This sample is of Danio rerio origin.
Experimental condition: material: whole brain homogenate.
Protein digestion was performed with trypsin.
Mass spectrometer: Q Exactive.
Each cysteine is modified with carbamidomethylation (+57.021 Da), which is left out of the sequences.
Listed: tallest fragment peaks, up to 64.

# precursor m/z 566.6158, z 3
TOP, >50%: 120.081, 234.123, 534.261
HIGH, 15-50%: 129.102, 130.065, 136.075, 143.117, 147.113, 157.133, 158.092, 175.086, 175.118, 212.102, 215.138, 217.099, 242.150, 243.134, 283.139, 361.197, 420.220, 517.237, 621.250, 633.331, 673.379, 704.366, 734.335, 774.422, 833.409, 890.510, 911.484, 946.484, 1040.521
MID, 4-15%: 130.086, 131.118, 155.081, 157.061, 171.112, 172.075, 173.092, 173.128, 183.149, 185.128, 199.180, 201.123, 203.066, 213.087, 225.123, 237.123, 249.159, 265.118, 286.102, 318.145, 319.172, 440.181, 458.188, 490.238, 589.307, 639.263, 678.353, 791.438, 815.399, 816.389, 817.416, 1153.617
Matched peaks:
ion	m/z
Y immonium	136.075
y1-NH3	158.092
y1	175.118
b2	203.066
b3-H2O	286.102
y3	319.172
y4	420.220
b5-H2O	458.188
y5-NH3	517.237
y5	534.261
b6-H2O	621.250
y6	633.331
b6	639.263
y7	704.366
b7-H2O	734.335
y8-H2O	815.399
y8-NH3	816.389
y8	833.409
y9	946.484
Best candidate: SDTATYIIEAVNTSGR, near certain
Calculated mass: 1696.8268 Da
Error: -0.7 ppm
Share of listed intensity explained: 36%
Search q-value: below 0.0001
From protein: Titin isoform X1 (ttn.1, A0AC58GHJ4)
Species: Danio rerio
Measured neutral mass: 1696.826 Da